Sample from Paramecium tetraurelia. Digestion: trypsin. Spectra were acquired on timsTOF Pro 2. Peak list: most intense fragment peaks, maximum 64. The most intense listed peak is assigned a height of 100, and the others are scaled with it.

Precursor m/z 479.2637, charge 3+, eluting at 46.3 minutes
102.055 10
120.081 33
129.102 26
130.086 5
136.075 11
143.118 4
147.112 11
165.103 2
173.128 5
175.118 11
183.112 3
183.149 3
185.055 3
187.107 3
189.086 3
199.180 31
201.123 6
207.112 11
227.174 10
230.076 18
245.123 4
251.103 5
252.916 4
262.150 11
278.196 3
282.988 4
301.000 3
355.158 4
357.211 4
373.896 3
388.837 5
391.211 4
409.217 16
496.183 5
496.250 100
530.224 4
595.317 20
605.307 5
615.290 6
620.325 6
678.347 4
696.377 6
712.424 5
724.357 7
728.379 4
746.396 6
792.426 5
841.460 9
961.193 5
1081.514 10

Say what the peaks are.
175.118 is y1 | 262.150 is y2 | 409.217 is y3 | 496.250 is y4 | 595.317 is y5 | 724.357 is y6 | 1081.514 is y9 | 605.307 is y10^2+ | 227.174 is b2 | 712.424 is b6 | 841.460 is b7 | 245.123 is y2-NH3 | 391.211 is y3-H2O | 199.180 is a2 | 187.107 is internal VS | 357.211 is internal IKD | 102.055 is imm. E | 120.081 is imm. F

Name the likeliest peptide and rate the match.
IIKDIEEVSFSR - confident

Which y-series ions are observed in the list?
y1, y2, y3, y4, y5, y6, y9 and y10.

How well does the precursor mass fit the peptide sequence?
With a calculated m/z of 479.2646, the error comes to -1.8 ppm.

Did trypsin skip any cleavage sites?
1 in total, after K3.

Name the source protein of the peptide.
TFIIS central domain-containing protein (GSPATT00008249001, A0CLN3), residues 501 to 512.